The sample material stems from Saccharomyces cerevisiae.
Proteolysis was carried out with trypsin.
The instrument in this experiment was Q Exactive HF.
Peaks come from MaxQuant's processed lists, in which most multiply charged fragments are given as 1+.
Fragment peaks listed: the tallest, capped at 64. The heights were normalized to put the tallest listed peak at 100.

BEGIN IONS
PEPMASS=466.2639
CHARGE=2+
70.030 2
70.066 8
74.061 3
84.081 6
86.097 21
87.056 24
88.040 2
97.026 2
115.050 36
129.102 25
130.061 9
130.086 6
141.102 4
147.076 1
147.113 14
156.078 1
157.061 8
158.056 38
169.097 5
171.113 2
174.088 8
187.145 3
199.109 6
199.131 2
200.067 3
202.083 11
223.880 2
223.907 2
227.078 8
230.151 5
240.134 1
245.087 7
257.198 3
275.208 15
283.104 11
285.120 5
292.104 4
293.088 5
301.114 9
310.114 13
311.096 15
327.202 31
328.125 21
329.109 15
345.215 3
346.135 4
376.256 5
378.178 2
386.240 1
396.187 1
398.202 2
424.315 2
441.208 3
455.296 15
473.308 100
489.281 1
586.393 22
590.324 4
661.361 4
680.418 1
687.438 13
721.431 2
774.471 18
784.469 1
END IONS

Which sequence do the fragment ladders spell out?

The precursor at m/z 466.2639 with charge 2+ has a neutral mass of 930.513 Da.

y series, C-terminal end first, starting from the mass of water plus a proton (19.018):
y1 147.113: +128.095 = K
y2 275.208: +128.095 = K
y3 376.256: +101.048 = T
y4 473.308: +97.052 = P
y5 586.393: +113.085 = L/I
y6 687.438: +101.045 = T
y7 774.471: +87.033 = S
Going from the last y ion to the whole peptide (MH+): 157.05 = N with the terminal +43.01

We read the b series from the N-terminus, starting from a proton (1.007):
b1 158.056: +157.049 = N with the terminal +43.01
b2 245.087: +87.031 = S
b3 346.135: +101.048 = T

[Carbamyl]-NSTIPTKK is the matched peptide, and its calculated mass is 930.513 Da. Telling L from I takes more than these masses.

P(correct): 90%
Peak identities:
* 70.066 = imm P
* 74.061 = imm T
* 84.081 = imm K-NH3
* 86.097 = imm L/I
* 87.056 = imm N
* 129.102 = y1-H2O
* 130.061 = a1
* 130.086 = y1-NH3
* 147.113 = y1
* 158.056 = b1
* 171.113 = internal-PT-CO
* 199.109 = internal-PT
* 227.078 = b2-H2O
* 230.151 = internal-TK
* 245.087 = b2
* 257.198 = y2-H2O
* 275.208 = y2
* 327.202 = internal-PTK
* 328.125 = b3-H2O
* 329.109 = b3-NH3
* 346.135 = b3
* 376.256 = y3
* 441.208 = b4-H2O
* 455.296 = y4-H2O
* 473.308 = y4
* 586.393 = y5
* 687.438 = y6
* 774.471 = y7